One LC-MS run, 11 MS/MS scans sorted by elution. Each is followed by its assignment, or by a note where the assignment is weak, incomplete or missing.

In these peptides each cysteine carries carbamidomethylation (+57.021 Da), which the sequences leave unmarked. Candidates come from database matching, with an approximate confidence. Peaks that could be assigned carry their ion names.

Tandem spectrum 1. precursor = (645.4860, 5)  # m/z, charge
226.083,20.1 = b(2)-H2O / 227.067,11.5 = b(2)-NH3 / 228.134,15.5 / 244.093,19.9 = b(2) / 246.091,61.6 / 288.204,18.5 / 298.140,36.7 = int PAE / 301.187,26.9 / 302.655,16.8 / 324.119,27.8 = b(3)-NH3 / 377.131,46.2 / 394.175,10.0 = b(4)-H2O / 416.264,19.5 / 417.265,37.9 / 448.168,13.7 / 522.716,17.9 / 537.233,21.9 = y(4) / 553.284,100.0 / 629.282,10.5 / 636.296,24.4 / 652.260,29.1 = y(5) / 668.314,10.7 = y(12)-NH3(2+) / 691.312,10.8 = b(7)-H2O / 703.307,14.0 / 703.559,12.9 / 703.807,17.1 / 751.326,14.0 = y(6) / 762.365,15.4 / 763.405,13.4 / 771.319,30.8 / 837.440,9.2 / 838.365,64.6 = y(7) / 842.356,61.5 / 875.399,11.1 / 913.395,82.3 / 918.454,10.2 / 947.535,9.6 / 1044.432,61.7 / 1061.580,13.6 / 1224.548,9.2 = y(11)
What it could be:
  QDPAPAEPAEHGSGSHGEDKSGELSVDTCEK via the M+2 peak (60%)
  none of these (40%)

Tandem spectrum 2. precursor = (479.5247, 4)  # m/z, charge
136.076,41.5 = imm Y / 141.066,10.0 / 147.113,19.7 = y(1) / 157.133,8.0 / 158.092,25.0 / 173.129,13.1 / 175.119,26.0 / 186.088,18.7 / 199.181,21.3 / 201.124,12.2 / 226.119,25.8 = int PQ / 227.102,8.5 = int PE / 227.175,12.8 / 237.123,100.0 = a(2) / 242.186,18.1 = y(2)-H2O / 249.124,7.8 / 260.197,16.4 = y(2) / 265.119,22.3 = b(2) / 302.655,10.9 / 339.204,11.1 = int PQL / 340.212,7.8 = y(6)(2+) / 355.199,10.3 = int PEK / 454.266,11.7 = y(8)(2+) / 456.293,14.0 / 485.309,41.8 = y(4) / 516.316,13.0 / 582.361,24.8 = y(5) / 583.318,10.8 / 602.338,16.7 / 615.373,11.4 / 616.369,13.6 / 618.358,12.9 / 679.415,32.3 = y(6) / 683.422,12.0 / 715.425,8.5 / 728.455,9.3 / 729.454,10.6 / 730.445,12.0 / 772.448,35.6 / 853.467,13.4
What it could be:
  TYLKFPEKVEPPPQLK via the M+1 peak (90%)
Chemical formula: C92H144N20O24
Calculated mass: 1913.0662 Da
Explained intensity: 52%
Residues whose order the peaks leave open: T1-Y2, L3-K8, V9-E10, P13-Q14

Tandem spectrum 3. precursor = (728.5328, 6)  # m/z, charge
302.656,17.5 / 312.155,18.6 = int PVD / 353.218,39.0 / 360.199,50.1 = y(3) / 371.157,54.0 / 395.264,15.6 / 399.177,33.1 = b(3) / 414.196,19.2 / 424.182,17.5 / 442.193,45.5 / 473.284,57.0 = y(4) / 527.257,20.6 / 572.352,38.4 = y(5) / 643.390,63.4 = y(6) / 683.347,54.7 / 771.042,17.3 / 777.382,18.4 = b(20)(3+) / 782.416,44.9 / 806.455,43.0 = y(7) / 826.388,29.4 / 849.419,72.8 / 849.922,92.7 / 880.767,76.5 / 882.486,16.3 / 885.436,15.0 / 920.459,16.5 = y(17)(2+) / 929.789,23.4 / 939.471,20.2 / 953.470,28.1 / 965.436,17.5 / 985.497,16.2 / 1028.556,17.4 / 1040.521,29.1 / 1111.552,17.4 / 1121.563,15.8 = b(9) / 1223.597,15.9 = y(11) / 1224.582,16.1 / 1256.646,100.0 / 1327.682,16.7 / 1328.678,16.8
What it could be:
  FHNPEN(+0.98)RPKPNTICVANHTTPVDFAVLASDNTYAVIGQR via the M+1 peak (45%)
  FHNPENRPKPNTICVANHTTPVDFAVLASDNTYAVIGQR via the M+2 peak (15%)
  FHNPENRPKPN(+0.98)TICVANHTTPVDFAVLASDNTYAVIGQR via the M+1 peak (10%)
  FHNPENRPKPNTICVAN(+0.98)HTTPVDFAVLASDNTYAVIGQR via the M+1 peak (10%)
  none of these (20%)
The 1 Da shift has two readings: isotope or deamidation.

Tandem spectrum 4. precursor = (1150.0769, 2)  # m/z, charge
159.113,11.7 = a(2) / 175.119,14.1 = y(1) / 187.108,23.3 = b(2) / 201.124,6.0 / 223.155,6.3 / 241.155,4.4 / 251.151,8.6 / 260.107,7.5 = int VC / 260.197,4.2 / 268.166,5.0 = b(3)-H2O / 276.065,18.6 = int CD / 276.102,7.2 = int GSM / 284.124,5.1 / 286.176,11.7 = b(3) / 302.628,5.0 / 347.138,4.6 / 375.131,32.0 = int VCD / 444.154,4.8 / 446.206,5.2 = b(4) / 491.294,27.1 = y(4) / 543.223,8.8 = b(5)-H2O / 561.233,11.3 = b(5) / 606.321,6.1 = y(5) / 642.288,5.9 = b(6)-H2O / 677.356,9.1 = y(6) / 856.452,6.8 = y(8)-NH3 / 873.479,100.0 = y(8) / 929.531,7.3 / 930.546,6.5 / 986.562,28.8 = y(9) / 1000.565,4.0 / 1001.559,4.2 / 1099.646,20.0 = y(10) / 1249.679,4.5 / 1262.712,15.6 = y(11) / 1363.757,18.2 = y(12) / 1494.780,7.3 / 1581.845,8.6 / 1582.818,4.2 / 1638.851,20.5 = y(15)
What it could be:
  SVVCDVGSMTYLLPVADTSKR via the M+1 peak (99%)
Chemical formula: C98H164N26O33S2
Calculated mass: 2297.1396 Da
Explained intensity: 81%
Residues whose order the peaks leave open: S1-V2, G7-M9, P14-V15, T18-K20

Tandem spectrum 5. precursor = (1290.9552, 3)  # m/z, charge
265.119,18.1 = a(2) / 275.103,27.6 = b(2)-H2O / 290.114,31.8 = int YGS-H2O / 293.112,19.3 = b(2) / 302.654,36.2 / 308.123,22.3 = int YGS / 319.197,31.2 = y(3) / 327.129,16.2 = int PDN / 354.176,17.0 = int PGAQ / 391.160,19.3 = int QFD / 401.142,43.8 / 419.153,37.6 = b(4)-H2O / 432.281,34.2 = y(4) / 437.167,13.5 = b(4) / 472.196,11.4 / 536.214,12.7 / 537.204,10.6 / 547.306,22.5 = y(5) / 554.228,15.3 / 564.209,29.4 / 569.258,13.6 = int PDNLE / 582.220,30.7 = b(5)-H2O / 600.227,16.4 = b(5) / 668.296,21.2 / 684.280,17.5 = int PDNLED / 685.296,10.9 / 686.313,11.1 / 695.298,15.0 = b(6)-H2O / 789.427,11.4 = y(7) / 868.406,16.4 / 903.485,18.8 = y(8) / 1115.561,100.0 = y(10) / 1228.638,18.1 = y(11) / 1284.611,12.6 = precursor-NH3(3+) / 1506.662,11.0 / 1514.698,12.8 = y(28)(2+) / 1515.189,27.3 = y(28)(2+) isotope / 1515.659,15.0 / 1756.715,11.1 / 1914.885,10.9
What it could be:
  EYGSYLKPGAQSGTSVTLQFDCNHLPDNLEDLATK via the M+2 peak (85%)
  none of these (15%)
Chemical formula: C168H258N44O59S
Calculated mass: 3867.8261 Da
Explained intensity: 69%
Residues whose order the peaks leave open: E1-Y2, G3-S4, L6-K7, P8-H24, P26-D27, L29-E30, A33-K35

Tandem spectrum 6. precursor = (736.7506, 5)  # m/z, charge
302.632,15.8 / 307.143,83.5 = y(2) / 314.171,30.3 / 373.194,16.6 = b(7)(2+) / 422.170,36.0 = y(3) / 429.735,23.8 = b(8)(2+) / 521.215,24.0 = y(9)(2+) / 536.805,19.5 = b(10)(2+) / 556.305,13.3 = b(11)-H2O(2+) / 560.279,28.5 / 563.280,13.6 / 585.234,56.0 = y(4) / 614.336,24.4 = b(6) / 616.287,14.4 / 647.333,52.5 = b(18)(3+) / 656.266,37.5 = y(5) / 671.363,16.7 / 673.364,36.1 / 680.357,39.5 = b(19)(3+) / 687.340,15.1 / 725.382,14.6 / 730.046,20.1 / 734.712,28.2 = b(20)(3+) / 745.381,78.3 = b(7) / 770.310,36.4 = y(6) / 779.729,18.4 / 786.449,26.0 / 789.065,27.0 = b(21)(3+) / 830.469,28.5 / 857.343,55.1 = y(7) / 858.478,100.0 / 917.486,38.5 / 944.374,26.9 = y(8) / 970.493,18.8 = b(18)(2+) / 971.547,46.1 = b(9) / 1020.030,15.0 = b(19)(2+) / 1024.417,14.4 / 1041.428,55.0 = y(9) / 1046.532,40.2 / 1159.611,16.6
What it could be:
  RPFGVGMLITGFDEKGPHVYYLCPSSNAYDCK via the M+1 peak (99%)
Chemical formula: C165H244N42O48S3
Calculated mass: 3677.7105 Da
Explained intensity: 63%
Residues whose order the peaks leave open: R1-G6, G11-H18, L22-C23, C31-K32

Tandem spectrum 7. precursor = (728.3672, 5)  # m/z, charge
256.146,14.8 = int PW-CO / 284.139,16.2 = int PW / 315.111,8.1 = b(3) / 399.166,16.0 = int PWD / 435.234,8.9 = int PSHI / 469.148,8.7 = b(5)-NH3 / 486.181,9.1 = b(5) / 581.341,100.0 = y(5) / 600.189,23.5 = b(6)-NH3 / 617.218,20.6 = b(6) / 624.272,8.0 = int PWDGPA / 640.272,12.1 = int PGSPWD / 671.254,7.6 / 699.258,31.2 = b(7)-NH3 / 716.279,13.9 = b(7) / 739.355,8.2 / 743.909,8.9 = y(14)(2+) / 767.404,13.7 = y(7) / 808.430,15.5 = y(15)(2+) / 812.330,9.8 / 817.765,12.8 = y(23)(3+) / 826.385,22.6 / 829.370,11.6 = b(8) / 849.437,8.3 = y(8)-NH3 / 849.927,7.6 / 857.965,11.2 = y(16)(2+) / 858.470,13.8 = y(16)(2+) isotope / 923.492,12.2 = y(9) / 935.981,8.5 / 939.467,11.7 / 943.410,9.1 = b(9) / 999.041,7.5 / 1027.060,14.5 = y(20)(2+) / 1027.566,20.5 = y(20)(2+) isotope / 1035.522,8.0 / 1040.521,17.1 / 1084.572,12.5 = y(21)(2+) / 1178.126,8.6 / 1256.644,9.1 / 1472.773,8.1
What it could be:
  GPCGNMVINPGSPWDGPALVEALKNHGVADPSHIK via the M+3 peak (90%)
Chemical formula: C159H248N46O48S2
Calculated mass: 3633.7821 Da
Explained intensity: 77%
Residues whose order the peaks leave open: G1-C3, G4-N5, P10-S12, P13-W14, G16-L19, A22-H26, G27-V28, A29-D30, P31-K35

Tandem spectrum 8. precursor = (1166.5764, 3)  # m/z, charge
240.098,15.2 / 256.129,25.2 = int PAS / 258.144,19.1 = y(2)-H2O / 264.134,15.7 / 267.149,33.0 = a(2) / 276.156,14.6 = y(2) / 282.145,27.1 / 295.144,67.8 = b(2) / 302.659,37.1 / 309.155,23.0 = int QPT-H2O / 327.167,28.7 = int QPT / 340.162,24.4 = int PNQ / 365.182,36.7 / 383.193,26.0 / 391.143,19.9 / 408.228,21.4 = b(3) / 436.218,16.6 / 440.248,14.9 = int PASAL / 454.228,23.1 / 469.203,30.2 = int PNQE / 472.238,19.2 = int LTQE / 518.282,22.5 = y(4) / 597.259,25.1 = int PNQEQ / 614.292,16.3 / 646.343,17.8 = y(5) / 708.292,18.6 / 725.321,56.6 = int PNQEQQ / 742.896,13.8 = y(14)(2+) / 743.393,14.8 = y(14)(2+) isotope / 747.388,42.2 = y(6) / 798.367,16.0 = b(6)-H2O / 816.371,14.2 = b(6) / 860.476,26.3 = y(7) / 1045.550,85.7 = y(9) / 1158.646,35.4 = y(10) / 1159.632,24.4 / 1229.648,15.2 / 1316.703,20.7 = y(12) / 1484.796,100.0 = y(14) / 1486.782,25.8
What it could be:
  FFICTFPNQEQQPTTTAPASALGQLTQEIEK via the M+2 peak (80%)
  none of these (20%)

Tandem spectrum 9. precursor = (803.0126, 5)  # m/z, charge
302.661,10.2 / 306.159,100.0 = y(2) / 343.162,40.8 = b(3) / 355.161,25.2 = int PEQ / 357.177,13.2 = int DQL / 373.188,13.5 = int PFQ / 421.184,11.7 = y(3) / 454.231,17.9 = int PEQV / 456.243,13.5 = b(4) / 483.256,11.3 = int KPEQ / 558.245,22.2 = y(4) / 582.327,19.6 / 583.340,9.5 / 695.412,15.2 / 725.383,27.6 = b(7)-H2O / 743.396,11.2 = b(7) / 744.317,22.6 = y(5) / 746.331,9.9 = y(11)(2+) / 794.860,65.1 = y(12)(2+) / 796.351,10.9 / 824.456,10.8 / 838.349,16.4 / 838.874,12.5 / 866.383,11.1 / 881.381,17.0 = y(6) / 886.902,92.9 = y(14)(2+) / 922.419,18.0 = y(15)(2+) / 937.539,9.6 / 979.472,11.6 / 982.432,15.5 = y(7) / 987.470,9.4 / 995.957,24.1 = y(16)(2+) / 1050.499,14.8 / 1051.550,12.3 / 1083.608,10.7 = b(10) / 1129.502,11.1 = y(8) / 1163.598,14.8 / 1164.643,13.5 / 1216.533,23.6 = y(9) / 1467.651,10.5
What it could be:
  VDQLSSILNIELKPEQVIFAPSPFQSFTHWHDMR via the M+1 peak (98%)
Chemical formula: C184H277N47O52S
Calculated mass: 4009.0196 Da
Explained intensity: 74%
Residues whose order the peaks leave open: V1-Q3, S5-I7, L8-I10, E11-I18, P21-S22, F24-Q25, M33-R34

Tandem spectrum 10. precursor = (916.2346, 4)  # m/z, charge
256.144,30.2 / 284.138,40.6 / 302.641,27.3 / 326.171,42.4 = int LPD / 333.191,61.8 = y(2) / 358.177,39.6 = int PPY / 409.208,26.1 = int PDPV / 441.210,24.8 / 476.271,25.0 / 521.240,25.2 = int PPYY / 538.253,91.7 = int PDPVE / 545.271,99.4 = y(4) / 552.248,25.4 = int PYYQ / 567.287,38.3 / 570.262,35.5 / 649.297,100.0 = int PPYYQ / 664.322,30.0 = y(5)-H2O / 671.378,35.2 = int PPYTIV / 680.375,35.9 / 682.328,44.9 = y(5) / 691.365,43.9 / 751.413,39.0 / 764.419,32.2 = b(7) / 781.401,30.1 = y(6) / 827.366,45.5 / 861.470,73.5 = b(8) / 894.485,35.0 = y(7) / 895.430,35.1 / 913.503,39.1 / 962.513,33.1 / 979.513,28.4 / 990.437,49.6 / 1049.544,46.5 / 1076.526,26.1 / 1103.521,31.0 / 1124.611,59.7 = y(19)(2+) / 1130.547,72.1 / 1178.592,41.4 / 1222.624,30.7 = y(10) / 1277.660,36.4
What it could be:
  LLPDPVEPPYYQPPYTIVLEINDVLVHPDWK via the M+2 peak (90%)
Chemical formula: C176H259N37O48
Calculated mass: 3658.8963 Da
Explained intensity: 52%
Residues whose order the peaks leave open: L1-E7, P9-Q12, P13-I21, N22-V24, P28-D29, W30-K31

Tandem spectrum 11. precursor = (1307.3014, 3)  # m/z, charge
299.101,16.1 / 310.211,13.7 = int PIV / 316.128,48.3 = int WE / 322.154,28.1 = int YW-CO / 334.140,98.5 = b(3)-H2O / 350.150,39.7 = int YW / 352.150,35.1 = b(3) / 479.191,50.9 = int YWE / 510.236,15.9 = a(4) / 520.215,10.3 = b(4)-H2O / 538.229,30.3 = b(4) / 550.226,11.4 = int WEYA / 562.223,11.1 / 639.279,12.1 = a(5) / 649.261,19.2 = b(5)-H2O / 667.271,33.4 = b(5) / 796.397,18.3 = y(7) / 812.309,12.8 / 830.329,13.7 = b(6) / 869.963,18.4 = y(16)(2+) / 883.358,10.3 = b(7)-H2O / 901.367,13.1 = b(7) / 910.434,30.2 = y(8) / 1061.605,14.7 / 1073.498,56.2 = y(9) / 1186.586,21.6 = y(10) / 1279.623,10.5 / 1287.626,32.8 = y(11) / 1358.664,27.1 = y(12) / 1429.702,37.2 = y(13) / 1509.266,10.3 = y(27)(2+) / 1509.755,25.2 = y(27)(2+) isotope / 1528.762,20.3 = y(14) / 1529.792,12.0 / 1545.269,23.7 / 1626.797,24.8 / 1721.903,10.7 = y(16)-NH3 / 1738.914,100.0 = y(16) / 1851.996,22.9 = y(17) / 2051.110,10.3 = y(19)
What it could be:
  STYWEYAYEDSMDLIAKLPIVAATIYNSSFRDGK via the M+2 peak (90%)
Chemical formula: C179H265N41O56S
Calculated mass: 3916.8870 Da
Explained intensity: 88%
Residues whose order the peaks leave open: S1-Y3, Y8-I15, A16-K17, P19-I20, S28-K34

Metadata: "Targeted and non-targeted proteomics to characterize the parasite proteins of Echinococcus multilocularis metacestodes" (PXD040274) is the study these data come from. The sample comes from Echinococcus multilocularis. The protein sample was treated with trypsin for digestion. Peptides were fragmented with HCD.